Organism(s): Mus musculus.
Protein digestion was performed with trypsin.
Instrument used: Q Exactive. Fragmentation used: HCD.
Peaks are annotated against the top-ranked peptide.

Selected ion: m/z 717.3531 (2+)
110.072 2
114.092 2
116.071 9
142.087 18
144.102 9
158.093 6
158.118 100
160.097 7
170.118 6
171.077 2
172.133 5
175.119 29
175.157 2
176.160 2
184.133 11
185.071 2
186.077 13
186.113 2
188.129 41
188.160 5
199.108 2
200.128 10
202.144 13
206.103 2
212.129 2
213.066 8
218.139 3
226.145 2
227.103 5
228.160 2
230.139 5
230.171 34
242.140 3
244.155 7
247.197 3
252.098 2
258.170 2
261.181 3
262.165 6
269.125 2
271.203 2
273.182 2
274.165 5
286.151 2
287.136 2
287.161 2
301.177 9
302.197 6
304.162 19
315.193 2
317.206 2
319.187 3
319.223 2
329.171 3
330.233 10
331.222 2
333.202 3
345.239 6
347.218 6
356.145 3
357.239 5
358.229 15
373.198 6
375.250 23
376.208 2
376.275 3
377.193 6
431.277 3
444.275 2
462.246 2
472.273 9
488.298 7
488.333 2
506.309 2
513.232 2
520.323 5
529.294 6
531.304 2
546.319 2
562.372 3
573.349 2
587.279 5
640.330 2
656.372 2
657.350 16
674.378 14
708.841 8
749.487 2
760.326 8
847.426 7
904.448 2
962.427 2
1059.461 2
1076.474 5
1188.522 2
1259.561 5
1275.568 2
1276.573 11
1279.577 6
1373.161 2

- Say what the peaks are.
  [(175.119, "y(1)"), (304.162, "y(2)"), (587.279, "y(5)"), (962.427, "y(8)"), (1076.474, "y(9)"), (358.229, "b(1)"), (472.273, "b(2)"), (529.294, "b(3)"), (657.350, "b(4)"), (847.426, "b(5)"), (904.448, "b(6)"), (158.093, "y(1)-17"), (286.151, "y(2)-18"), (287.136, "y(2)-17"), (513.232, "y(4)-17"), (760.326, "y(6)-17"), (640.330, "b(4)-17"), (330.233, "a(1)"), (444.275, "a(2)"), (708.841, "precursor-17(2+)"), (356.145, "int PEE"), (230.171, "cleaved tag")]

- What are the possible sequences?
  [+229.1629]-QNGQW[+3.9949]GPEER
Posterior probability: 90%
Close rivals: -

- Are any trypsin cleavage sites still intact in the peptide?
  Missed sites: 0.